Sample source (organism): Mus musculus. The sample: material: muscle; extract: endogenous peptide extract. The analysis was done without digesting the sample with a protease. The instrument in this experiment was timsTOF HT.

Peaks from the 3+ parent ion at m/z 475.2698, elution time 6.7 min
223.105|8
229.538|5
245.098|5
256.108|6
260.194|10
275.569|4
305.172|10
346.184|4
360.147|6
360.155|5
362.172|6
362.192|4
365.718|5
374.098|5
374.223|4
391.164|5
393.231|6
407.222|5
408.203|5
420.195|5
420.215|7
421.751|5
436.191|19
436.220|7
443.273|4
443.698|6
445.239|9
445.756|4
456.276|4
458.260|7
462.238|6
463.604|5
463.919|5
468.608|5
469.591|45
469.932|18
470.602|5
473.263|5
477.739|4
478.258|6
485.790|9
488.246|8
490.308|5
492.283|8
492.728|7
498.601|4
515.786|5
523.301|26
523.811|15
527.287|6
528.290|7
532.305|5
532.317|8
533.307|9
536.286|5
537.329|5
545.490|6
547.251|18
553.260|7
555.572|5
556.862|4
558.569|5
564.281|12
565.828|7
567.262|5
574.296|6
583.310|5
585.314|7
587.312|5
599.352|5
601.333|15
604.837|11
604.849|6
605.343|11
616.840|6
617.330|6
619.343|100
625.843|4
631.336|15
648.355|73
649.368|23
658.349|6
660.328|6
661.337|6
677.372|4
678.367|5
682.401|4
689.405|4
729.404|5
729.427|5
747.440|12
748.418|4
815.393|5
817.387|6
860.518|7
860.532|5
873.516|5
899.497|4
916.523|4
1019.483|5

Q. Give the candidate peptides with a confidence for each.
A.
  KSYGQLKSSGQLK 0.99

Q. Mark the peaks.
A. y2 at 260.19, y5 at 532.31, y6 at 619.34, y7 at 747.44, y7^2+ at 374.22, y8 at 860.52, y10^2+ at 523.30, y11^2+ at 604.84, y12^2+ at 648.36, b4 at 436.22, b5 at 564.28, b6 at 677.37, y6-H2O at 601.33, y7-H2O at 729.43, y9-H2O^2+ at 485.79, b3-NH3 at 362.17, b5-NH3 at 547.25, b6-NH3 at 660.33, b11-NH3^2+ at 574.30, a5 at 536.29, a6 at 649.37, precursor-NH3^3+ at 469.59, SSGQ internal at 360.16, YGQL internal at 462.24, y11^2+ M+1 at 605.34

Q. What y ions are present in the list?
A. y2, y5, y6, y7, y8, y10, y11 and y12.

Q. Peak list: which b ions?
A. b4, b5 and b6.

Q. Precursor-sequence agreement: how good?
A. Compared with the calculated m/z (475.2683), the error amounts to +3.2 ppm.

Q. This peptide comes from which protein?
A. Svs2 protein (Semg1, Q3B802), residues 171 to 183; number of other genes with the same peptide: 1.